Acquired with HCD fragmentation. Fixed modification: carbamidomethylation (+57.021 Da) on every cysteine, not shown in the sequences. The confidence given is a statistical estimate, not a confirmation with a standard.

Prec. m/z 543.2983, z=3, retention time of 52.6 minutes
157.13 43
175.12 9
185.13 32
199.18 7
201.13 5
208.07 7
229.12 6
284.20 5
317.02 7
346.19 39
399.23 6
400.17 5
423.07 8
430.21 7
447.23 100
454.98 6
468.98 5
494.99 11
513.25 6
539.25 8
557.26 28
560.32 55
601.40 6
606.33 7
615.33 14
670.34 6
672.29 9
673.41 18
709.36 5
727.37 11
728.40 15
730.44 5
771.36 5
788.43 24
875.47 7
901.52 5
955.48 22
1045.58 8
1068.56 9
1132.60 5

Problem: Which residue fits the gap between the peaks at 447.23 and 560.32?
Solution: Observed difference: 113.09. Matching residue: leucine or isoleucine (L/I). Residue mass: 113.08.

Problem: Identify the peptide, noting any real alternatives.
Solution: AIVDPSGSLDLLTGNR - 0.99

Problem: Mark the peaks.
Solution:
m/z 447.23: y4
m/z 560.32: y5
m/z 157.13: a2
m/z 346.19: y3
m/z 185.13: b2
m/z 557.26: int. PSGSLD
m/z 788.43: y7
m/z 955.48: b10
m/z 673.41: y6
m/z 615.33: y12(2+)
m/z 727.37: b8
m/z 175.12: y1
m/z 1068.56: b11
m/z 1045.58: y10
m/z 606.33: y12-H2O(2+)
m/z 430.21: y4-NH3
m/z 399.23: b4
m/z 229.12: int. LD
m/z 901.52: y8
m/z 284.20: b3
m/z 201.13: int. SL
m/z 1132.60: y11
m/z 709.36: b8-H2O